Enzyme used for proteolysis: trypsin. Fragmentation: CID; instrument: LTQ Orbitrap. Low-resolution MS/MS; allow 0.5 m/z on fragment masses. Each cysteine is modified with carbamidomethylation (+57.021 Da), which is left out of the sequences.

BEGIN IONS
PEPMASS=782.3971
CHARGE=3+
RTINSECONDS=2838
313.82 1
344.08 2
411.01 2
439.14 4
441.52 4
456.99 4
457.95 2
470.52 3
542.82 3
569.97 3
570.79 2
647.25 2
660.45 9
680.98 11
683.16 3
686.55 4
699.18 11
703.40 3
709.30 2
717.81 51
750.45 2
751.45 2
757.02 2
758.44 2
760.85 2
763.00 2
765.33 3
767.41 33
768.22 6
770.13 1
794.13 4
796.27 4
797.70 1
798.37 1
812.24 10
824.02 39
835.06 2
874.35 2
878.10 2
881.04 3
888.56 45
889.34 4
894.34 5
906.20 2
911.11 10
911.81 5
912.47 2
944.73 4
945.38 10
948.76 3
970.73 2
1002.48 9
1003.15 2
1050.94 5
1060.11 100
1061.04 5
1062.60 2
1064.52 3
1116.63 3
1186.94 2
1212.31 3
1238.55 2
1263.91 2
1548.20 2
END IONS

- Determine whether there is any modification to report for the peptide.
  Reportable modification: yes; oxidation on M17.

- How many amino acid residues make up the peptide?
  Its length is 19 residues.

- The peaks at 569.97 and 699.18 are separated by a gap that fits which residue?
  Observed difference: 129.21. Matching residue: glutamate (E). Residue mass: 129.04.

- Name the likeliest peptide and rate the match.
  LLDDLELVDWPESIKEM[+15.9949]QR
Confidence: 99%

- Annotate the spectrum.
  - y(10)(2+), 660.45
- y(11)(2+), 717.81
- y(12)(2+), 767.41
- y(13)(2+), 824.02
- y(14)(2+), 888.56
- y(15)(2+), 945.38
- y(16)(2+), 1002.48
- y(17)(2+), 1060.11
- y(18)(2+), 1116.63
- b(4), 456.99
- b(5), 569.97
- b(6), 699.18
- b(7), 812.24
- b(8), 911.11
- b(10), 1212.31
- y(17)-18(2+), 1050.94
- b(4)-18, 439.14
- b(6)-18, 680.98

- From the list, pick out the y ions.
  y10, y11, y12, y13, y14, y15, y16, y17 and y18.

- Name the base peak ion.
  The ion at m/z 1060.11 is y(17)(2+), corresponding to the last 17 residues (DDLELVDWPESIKEMQR), charge 2+.

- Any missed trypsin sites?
  1 found, after K15.

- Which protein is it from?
  Leucine--tRNA ligase (leuS, A0A2T5IKM5), residues 201 to 219.